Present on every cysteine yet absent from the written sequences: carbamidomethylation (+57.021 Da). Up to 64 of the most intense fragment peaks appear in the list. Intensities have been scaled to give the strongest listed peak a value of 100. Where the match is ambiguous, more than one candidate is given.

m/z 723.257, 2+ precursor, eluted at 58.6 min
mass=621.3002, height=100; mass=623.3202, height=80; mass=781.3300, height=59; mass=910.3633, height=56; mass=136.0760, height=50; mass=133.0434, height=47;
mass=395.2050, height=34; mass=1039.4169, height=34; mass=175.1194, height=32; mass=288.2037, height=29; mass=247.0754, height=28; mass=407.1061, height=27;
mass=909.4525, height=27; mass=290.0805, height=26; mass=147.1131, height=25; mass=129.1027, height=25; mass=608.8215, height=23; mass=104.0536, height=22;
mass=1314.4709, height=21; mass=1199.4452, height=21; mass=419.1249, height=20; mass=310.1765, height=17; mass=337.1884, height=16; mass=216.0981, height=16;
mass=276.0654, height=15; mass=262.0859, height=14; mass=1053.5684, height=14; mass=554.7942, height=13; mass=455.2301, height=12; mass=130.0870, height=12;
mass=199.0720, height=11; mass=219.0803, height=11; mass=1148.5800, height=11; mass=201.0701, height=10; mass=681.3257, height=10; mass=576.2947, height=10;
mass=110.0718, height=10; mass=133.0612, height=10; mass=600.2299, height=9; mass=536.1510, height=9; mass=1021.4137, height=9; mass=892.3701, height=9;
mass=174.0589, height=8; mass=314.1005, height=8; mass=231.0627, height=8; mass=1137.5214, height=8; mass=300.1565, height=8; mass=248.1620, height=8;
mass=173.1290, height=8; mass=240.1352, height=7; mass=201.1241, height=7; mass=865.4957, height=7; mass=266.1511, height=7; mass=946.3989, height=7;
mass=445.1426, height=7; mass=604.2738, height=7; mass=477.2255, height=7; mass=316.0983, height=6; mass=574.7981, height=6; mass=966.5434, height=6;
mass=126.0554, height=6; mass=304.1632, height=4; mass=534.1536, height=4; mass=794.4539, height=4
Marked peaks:
* 104.0536 = imm. M
* 133.0434 = imm. C(cam)
* 136.0760 = imm. Y
* 175.1194 = y(1)
* 219.0803 = a(2)
* 247.0754 = b(2)
* 262.0859 = CQ[Deamidated]-CO internal
* 276.0654 = DC internal
* 290.0805 = CQ[Deamidated] internal
* 395.2050 = y(3)
* 407.1061 = b(3)
* 419.1249 = CQ[Deamidated]E internal
* 534.1536 = DCQ[Deamidated]E internal
* 536.1510 = b(4)
* 600.2299 = y(9)++
* 604.2738 = y(5)-NH3
* 621.3002 = y(5)
* 781.3300 = y(6)
* 892.3701 = y(7)-H2O
* 1021.4137 = y(8)-H2O
* 1039.4169 = y(8)
* 1199.4452 = y(9)
* 1314.4709 = y(10)
Proposed sequence: MDCQ[Deamidated]ECPEGYR
Estimated confidence: 0.99
Elemental formula: C56H84N16O23S3
Calculated mass: 1444.5057 Da
Bonds covered: 8 of 10
Protein match: Filamin-A (FLNA, P21333)

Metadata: Sample organism: Homo sapiens. Recorded for this sample: material: cells; extract: HLA class I bound peptides (immunoprecipitation); fraction: SCX fraction 1. Acquired with HCD fragmentation.